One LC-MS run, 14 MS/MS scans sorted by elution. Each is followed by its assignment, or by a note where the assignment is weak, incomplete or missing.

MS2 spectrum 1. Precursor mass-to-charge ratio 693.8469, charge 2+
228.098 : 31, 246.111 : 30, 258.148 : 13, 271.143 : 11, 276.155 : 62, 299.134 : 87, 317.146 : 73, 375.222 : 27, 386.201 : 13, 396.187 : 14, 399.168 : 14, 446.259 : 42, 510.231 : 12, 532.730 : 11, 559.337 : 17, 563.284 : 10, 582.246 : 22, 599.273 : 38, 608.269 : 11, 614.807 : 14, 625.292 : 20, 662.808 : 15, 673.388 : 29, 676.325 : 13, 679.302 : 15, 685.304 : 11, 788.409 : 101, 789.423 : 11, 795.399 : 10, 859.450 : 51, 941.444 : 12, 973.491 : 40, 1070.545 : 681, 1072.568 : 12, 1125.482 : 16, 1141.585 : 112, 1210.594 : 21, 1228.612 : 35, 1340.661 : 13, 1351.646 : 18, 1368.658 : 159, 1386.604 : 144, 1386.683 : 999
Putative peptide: TGSAPNAN[Deamidated]NIAVEK
Confidence in the match: 95%
PTMs: deamidation on N8; Formula: C57H95N17O23; Calculated monoisotopic mass: 1385.6787 Da
Labelled peaks: y2 = 276.155, y3 = 375.222, y4 = 446.259, y5 = 559.337, y6 = 673.388, y7 = 788.409, y8 = 859.450, y9 = 973.491, y10 = 1070.545, y11 = 1141.585, y12 = 1228.612, y12^2 = 614.807, b3 = 246.111, b4 = 317.146, b7 = 599.273, b10 = 941.444, y2-H2O = 258.148, y7-NH3^2 = 386.201, y12-H2O = 1210.594, b3-H2O = 228.098, b4-H2O = 299.134, b5-H2O = 396.187, b6-H2O = 510.231, b7-NH3 = 582.246, parent = 1386.683, internal PNAN[Deamidated]NI = 625.292

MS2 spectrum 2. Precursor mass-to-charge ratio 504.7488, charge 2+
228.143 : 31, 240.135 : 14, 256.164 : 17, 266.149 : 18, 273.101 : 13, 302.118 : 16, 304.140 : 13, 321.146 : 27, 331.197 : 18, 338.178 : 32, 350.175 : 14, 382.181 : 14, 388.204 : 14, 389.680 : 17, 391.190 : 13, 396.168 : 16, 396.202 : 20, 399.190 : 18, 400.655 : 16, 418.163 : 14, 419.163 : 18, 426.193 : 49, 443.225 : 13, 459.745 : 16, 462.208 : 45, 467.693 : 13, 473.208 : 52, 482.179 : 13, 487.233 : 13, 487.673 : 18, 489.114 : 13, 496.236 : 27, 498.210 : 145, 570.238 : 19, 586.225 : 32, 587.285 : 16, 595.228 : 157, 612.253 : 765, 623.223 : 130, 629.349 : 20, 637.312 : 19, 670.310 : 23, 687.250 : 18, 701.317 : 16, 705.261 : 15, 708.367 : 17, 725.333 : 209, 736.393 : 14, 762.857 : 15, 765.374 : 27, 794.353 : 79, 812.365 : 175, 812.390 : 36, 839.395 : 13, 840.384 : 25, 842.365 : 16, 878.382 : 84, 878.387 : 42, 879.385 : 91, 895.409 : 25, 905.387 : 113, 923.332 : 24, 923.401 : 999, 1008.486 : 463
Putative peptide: LT[Dehydrated]SINC[Carbamidomethyl]YR
Confidence in the match: 90%
PTMs: dehydration on T2 and carbamidomethylation on C6; Formula: C43H69N13O13S; Calculated monoisotopic mass: 1007.4859 Da
Labelled peaks: y2 = 338.178, y3 = 498.210, y4 = 612.253, y5 = 725.333, y6 = 812.365, y7 = 895.409, y4-NH3 = 595.228, y6-H2O = 794.353, y7-NH3 = 878.382, b3-H2O = 266.149, a3 = 256.164, parent-NH3^2 = 496.236, parent = 1008.486, y7-NH3 M+1 = 879.385

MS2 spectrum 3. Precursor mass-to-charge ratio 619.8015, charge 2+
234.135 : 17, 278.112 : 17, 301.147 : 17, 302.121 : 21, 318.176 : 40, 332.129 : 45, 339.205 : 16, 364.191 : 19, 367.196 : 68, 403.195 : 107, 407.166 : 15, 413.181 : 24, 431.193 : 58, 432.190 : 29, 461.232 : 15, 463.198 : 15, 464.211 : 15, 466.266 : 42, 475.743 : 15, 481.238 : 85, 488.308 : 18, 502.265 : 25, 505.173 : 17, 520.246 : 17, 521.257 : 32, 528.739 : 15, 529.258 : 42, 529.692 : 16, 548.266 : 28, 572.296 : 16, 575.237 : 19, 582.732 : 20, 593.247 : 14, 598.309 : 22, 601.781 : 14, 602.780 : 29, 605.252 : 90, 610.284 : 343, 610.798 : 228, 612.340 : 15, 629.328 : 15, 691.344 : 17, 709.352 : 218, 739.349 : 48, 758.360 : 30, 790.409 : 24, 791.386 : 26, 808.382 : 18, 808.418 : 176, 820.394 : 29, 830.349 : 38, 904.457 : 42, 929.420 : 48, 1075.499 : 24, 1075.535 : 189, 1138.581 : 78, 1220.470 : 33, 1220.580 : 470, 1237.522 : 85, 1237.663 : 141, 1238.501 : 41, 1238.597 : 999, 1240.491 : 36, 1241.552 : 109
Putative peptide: YQ[Ammonia-loss]GVVVEYNGK
Confidence in the match: 70%
Next best: anything else (30%)
Labelled peaks: y3 = 318.176, y4 = 481.238, y5 = 610.284, y6 = 709.352, y7 = 808.418, y10 = 1075.535, b3 = 332.129, b4 = 431.193, b6 = 629.328, b7 = 758.360, y3-NH3 = 301.147, y4-NH3 = 464.211, y5-NH3 = 593.247, y6-H2O = 691.344, y7-H2O = 790.409, y7-NH3 = 791.386, b4-H2O = 413.181, a4 = 403.195, parent-H2O^2 = 610.798, parent = 1238.597, internal Q[Ammonia-loss]GVV = 367.196

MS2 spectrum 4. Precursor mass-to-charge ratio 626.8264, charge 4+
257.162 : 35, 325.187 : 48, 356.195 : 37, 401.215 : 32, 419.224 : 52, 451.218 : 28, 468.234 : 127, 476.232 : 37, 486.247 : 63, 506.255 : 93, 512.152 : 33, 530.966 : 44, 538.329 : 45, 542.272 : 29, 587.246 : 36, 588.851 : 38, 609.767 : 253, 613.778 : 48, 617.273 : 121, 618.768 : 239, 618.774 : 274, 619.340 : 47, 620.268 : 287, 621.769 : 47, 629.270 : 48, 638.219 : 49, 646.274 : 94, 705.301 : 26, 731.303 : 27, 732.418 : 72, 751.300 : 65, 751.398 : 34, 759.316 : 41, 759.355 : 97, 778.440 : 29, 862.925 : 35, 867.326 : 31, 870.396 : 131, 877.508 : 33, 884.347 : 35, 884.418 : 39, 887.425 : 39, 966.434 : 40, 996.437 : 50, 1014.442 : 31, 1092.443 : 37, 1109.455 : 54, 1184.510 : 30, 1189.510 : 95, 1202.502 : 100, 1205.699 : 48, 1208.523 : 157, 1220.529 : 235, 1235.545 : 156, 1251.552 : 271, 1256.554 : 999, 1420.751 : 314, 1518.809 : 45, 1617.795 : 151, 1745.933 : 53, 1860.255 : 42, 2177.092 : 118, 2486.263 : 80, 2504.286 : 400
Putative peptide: AAGKPIDKPNLVC[Carbamidomethyl]GPVQIC[Carbamidomethyl]W[Oxidation]HK
Confidence in the match: 30%
Next best: anything else (70%)
Labelled peaks: y3 = 486.247, y4 = 646.274, y5 = 759.355, y6 = 887.425, y8^2 = 542.272, y18 = 2177.092, b6 = 538.329, b15 = 1518.809, b17 = 1745.933, y3-H2O = 468.234, y6-NH3 = 870.396, b15-NH3^2 = 751.398, parent = 2504.286

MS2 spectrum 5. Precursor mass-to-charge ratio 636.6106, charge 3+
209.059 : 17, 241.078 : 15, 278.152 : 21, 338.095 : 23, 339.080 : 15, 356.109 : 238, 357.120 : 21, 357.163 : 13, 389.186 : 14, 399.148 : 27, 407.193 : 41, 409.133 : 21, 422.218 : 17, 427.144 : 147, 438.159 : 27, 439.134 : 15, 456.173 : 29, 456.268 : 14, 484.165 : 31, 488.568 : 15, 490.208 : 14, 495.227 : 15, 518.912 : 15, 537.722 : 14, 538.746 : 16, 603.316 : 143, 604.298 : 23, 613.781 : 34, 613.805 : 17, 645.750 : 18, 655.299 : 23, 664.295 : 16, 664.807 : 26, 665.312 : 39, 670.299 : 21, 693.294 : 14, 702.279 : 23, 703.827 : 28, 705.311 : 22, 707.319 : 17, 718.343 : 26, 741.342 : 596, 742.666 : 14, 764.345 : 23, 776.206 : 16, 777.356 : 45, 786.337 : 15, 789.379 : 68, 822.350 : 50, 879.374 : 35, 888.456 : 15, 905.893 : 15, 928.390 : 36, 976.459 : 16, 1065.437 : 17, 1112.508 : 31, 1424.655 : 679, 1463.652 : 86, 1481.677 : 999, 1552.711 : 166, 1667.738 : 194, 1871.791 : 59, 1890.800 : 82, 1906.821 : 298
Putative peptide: [Glu->pyro-Glu]-EEDAGPTNHWADPVEMK
Confidence in the match: 70%
Next best: anything else (30%)
Labelled peaks: y2 = 278.152, y3 = 407.193, y5 = 603.316, y6 = 718.343, y7 = 789.379, y9 = 1112.508, y10^2 = 613.781, y12 = 1424.655, y13 = 1481.677, y13^2 = 741.342, y14 = 1552.711, y15 = 1667.738, b2 = 241.078, b3 = 356.109, b4 = 427.144, b5 = 484.165, y3-H2O = 389.186, y11-H2O^2 = 655.299, y12-H2O^2 = 703.827, b3-H2O = 338.095, b4-H2O = 409.133, a4 = 399.148, a5 = 456.173, internal PTNHWA = 707.319

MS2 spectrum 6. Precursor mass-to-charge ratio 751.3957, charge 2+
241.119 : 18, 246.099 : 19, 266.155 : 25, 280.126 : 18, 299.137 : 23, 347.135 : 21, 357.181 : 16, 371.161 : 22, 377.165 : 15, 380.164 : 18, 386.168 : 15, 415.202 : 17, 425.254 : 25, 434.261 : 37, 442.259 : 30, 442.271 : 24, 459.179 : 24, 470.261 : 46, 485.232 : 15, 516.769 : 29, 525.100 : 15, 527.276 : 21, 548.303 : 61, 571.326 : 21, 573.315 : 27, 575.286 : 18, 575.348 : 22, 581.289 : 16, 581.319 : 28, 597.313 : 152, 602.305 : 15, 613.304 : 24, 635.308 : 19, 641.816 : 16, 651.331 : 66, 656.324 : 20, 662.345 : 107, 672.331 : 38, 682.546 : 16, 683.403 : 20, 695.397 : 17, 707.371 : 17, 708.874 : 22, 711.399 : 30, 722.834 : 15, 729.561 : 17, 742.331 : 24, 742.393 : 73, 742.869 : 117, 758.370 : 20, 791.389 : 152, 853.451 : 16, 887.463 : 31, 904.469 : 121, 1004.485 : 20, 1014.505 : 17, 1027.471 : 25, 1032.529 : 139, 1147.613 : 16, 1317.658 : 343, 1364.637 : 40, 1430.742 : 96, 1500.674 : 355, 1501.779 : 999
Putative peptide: ALN[Deamidated]GLQLENGGTVSK
Confidence in the match: 98%
PTMs: deamidation on N3; Formula: C63H108N18O24; Calculated monoisotopic mass: 1500.7784 Da
Labelled peaks: y4 = 434.261, y6 = 548.303, y7 = 662.345, y8 = 791.389, y9 = 904.469, y10 = 1032.529, y10^2 = 516.769, y11^2 = 573.315, y13 = 1317.658, y14 = 1430.742, b4 = 357.181, b5 = 470.261, b7 = 711.399, y14-NH3^2 = 707.371, b6-NH3 = 581.289, a7 = 683.403, parent-H2O^2 = 742.393, parent = 1501.779, internal QLEN = 485.232

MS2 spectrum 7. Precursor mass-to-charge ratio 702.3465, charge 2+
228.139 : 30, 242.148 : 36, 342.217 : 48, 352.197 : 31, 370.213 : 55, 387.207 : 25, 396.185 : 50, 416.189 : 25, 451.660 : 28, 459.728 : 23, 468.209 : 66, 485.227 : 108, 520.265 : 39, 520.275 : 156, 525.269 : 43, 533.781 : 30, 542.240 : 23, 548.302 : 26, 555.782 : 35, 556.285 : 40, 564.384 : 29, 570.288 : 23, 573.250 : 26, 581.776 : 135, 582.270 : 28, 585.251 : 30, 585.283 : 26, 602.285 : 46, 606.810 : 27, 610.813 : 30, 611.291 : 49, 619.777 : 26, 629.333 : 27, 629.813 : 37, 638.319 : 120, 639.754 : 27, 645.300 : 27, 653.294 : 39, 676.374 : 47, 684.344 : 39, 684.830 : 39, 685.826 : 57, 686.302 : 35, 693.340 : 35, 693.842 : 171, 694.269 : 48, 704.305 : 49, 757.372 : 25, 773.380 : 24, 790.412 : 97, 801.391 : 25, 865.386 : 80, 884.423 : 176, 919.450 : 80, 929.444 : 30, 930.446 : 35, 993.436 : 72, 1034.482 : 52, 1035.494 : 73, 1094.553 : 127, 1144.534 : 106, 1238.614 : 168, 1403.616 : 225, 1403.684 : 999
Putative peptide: AGLQDENRPIGSF
Confidence in the match: 99%
PTMs: none; Formula: C60H94N18O21; Calculated monoisotopic mass: 1402.6841 Da; Termini: one end was not made by the enzyme
Labelled peaks: y5 = 520.275, y6 = 676.374, y7 = 790.412, y8 = 919.450, y9 = 1034.482, y10^2 = 581.776, y11^2 = 638.319, b3 = 242.148, b4 = 370.213, b5 = 485.227, b8 = 884.423, b10 = 1094.553, b12 = 1238.614, y7-NH3 = 773.380, y10-H2O = 1144.534, y11-NH3^2 = 629.813, b4-H2O = 352.197, b5-NH3 = 468.209, b12-H2O^2 = 610.813, b12-NH3^2 = 611.291, parent-H2O^2 = 693.340, parent-NH3^2 = 693.842, parent = 1403.684

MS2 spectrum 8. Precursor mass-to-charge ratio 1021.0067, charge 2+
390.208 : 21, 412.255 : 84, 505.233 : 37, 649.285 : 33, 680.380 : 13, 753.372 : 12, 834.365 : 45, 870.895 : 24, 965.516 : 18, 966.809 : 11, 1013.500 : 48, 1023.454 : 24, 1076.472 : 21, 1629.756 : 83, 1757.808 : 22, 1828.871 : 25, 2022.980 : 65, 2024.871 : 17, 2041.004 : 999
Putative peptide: IVAQPNGWVLEGQGSN[Deamidated]GGTR
Confidence in the match: 90%
PTMs: deamidation on N16; Formula: C87H137N27O30; Calculated monoisotopic mass: 2040.0025 Da
Labelled peaks: y4 = 390.208, y5 = 505.233, y7 = 649.285, y9 = 834.365, y16 = 1629.756, y17 = 1757.808, y18 = 1828.871, b4 = 412.255, b9 = 965.516, y17-NH3^2 = 870.895, parent = 2041.004

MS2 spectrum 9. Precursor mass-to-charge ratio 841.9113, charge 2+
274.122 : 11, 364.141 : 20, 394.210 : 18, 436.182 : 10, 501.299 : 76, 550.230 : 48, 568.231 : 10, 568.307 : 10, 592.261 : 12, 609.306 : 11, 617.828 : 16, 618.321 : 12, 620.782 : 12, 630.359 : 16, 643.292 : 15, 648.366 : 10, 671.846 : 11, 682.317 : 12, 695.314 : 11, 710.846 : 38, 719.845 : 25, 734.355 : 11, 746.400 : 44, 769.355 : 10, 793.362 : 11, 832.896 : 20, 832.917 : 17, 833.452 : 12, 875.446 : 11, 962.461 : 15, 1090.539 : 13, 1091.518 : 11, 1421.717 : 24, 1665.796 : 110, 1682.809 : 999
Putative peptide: FDWTQNDKFPGISK
Confidence in the match: 80%
Next best: anything else (20%)
Labelled peaks: y5 = 501.299, y6 = 648.366, y11^2 = 617.828, b4 = 550.230, y6-H2O = 630.359, y11-NH3^2 = 609.306, parent-H2O^2 = 832.917, parent = 1682.809

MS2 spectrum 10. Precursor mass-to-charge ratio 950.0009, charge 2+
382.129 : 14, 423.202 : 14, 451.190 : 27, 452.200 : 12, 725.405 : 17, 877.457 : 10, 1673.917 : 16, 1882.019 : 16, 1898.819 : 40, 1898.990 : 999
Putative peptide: PESHPQLELNPSNPLVK
Confidence in the match: 25%
Next best: anything else (75%)
Labelled peaks: b4 = 451.190, a4 = 423.202, parent = 1898.990

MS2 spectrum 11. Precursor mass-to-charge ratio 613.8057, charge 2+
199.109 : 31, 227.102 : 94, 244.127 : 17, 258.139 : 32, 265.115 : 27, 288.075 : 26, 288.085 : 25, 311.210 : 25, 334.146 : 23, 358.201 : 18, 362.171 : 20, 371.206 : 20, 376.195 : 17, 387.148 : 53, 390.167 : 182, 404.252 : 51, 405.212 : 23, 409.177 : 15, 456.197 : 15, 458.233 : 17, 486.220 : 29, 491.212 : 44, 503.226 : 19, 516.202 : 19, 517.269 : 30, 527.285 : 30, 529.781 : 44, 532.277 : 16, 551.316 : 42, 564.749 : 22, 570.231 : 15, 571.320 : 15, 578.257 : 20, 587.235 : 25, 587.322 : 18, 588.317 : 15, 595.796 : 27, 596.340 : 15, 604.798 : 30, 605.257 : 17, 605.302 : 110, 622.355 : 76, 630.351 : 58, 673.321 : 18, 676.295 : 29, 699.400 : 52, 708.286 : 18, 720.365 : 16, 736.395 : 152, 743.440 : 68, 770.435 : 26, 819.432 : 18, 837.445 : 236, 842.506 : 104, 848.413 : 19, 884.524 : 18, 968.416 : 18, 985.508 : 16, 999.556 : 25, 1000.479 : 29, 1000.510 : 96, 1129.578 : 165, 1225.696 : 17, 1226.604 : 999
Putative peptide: unidentified

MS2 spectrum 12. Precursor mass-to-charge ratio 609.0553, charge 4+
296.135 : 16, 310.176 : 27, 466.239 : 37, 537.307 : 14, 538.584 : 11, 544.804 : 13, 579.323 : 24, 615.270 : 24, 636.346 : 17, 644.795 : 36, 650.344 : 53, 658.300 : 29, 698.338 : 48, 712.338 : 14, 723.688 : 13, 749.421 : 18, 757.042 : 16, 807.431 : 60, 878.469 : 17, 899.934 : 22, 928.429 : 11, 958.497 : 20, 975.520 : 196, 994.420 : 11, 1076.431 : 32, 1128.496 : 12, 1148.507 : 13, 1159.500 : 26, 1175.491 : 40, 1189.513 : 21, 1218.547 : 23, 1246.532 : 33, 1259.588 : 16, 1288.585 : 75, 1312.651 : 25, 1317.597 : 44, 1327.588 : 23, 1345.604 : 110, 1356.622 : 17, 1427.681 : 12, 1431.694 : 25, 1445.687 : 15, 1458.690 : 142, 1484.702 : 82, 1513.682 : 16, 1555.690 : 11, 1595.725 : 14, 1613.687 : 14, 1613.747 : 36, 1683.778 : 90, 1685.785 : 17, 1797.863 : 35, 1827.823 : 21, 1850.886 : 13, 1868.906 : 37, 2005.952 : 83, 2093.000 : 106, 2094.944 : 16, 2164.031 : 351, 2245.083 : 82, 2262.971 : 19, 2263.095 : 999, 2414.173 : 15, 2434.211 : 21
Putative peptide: GIVASHALAEGDSVIPAGVNLNYK + a calcium ion in place of two protons (+37.947 Da) (site open)
Confidence in the match: 90%
Labelled peaks: y2 = 310.176, y4 = 537.307, y7 = 807.431, y8 = 878.469, y9 = 975.520, y10^2 = 544.804, y13 = 1427.681, y14 = 1484.702, y15 = 1613.747, y17 = 1797.863, y18 = 1868.906, y19 = 2005.952, y20 = 2093.000, y20^3 = 698.338, y21 = 2164.031, y22 = 2263.095, b7 = 636.346, b8 = 749.421, b12 = 1159.500, b13 = 1246.532, b14 = 1345.604, b15 = 1458.690, b18 = 1683.778, y9-NH3 = 958.497, y15-H2O = 1595.725, y18-H2O = 1850.886, y22-H2O = 2245.083, b14-H2O = 1327.588, a13 = 1218.547, internal ASH = 296.135

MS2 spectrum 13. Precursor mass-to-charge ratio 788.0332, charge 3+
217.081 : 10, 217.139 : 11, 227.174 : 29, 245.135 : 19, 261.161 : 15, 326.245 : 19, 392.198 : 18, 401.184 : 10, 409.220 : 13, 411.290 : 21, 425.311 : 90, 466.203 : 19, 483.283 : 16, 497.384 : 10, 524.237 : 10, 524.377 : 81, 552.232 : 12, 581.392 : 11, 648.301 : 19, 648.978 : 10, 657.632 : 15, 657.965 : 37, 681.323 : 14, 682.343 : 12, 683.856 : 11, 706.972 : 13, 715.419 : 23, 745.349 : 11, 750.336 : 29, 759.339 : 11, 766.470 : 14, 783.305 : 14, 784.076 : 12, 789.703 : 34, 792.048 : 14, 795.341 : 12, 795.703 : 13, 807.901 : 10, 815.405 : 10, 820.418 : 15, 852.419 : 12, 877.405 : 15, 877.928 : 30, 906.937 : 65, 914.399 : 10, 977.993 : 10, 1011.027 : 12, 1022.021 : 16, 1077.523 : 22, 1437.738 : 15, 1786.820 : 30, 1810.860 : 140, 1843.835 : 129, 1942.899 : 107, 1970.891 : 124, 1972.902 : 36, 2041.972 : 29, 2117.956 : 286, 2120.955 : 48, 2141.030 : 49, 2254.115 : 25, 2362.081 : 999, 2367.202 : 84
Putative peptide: IMFC[Carbamidomethyl]GN[Deamidated]GGSAADSQHLAAELVGR
Confidence in the match: 60%
Next best: anything else (40%)
Labelled peaks: y7 = 715.419, y9^2 = 483.283, y13^2 = 683.856, y14 = 1437.738, y19 = 1810.860, y20 = 1970.891, y20^3 = 657.632, y21 = 2117.956, y22^3 = 750.336, b2 = 245.135, b3 = 392.198, b4 = 552.232, a2 = 217.139, a4 = 524.237, parent = 2362.081

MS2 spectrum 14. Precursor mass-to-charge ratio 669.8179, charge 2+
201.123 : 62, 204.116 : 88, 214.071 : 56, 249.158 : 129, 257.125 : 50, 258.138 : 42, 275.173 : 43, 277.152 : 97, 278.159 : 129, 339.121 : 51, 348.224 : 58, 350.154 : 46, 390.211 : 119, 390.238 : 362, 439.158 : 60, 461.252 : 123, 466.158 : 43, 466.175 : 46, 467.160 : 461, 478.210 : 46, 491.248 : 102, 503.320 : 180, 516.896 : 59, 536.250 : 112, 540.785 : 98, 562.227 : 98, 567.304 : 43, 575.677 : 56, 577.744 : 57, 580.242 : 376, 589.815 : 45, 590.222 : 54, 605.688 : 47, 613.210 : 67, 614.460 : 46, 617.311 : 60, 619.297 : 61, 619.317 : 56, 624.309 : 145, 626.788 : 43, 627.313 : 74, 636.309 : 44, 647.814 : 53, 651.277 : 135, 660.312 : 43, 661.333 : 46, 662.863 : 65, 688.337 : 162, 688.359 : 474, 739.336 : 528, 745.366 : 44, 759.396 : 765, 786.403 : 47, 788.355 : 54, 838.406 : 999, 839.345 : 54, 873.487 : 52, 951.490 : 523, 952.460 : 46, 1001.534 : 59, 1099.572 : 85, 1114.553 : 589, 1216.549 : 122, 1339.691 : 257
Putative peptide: C[Pyro-carbamidomethyl]PPELAADLVDR
Confidence in the match: 40%
Next best: anything else (60%)
Labelled peaks: y6 = 688.359, y7 = 759.396, b4 = 467.160, b5 = 580.242, b6 = 651.277, y10-H2O^2 = 540.785, b5-H2O = 562.227

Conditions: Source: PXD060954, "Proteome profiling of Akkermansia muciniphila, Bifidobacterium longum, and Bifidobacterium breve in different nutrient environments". The sample was prepared from Akkermansia muciniphila ATCC BAA-835. The sample was digested using trypsin. Instrument of acquisition: timsTOF Pro.